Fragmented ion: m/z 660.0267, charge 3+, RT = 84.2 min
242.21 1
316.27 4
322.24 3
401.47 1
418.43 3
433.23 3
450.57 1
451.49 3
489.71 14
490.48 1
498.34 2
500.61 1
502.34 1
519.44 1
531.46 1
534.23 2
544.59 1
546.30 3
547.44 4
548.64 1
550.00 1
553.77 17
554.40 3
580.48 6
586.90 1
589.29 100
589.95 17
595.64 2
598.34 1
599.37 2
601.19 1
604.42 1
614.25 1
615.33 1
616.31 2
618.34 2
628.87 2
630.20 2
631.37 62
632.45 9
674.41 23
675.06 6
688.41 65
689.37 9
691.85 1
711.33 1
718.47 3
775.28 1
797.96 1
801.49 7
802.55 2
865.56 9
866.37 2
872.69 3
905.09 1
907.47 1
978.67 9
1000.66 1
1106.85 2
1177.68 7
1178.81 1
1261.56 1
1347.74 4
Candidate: [iTRAQ8plex]-LADNFIQALGPPDFR (prob. 99%)
Modifications: an iTRAQ 8-plex tag on the N-terminus
Monoisotopic mass: 1977.0627 Da
Intensity explained: 82%
Neutral mass: 1977.058 Da
Order not shown by the fragments: A2-N4, P12-D13, F14-R15
Peak annotations:
y2 +FR	322.24
y4 +PD	534.23
y5 +P	631.37
y5²⁺	316.27
y6 +G	688.41
y7 +L	801.49
y8 +A	872.69
b1 +[iTRAQ8plex]-L	418.43
b4 +ADN	718.47
b5 +F	865.56
b6 +I	978.67
b6²⁺	489.71
b7 +Q	1106.85
b7²⁺	553.77
b8 +A	1177.68
b8²⁺	589.29
b10 +LG	1347.74
b10²⁺	674.41
b8-H2O²⁺	580.48
y5+i	632.45
y6+i	689.37
y7+i	802.55
b5+i	866.37
b8+i	1178.81

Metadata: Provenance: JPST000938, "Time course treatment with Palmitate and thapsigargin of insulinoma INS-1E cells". Source organism: Rattus rattus. Digestion: trypsin. Spectra from LTQ Orbitrap Velos, fragmentation method CID. Expect fragment mass errors of up to 0.5 m/z.